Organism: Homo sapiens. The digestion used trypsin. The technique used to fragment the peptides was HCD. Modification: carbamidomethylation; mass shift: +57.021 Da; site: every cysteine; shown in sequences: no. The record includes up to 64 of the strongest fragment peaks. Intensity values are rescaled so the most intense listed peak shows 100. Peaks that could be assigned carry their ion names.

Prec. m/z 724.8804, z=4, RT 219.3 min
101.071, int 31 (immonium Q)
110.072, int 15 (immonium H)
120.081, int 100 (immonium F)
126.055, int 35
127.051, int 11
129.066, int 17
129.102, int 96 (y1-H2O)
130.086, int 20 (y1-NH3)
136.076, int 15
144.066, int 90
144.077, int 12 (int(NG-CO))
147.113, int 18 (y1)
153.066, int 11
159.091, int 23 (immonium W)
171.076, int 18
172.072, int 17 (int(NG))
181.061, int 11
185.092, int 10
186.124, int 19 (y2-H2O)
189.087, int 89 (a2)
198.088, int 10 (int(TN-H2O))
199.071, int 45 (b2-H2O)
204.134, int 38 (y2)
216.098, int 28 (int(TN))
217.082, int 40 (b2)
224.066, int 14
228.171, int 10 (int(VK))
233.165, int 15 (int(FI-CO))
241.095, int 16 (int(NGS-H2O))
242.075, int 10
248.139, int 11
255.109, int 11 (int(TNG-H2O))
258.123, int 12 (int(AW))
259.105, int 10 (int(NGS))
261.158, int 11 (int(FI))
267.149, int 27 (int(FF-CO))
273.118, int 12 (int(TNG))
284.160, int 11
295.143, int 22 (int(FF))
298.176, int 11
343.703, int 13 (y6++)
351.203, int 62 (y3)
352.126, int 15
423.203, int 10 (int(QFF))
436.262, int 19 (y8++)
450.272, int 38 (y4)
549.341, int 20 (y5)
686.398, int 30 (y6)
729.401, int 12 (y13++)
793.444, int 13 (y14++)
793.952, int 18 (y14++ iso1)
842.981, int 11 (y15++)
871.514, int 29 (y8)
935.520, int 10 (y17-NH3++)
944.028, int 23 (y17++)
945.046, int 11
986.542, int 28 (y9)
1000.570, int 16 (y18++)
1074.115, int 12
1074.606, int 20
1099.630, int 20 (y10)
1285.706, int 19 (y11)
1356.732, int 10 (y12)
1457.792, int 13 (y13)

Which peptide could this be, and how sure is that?
DTNGSQFFITTVKTAWLDGKHVVFGK, 0.99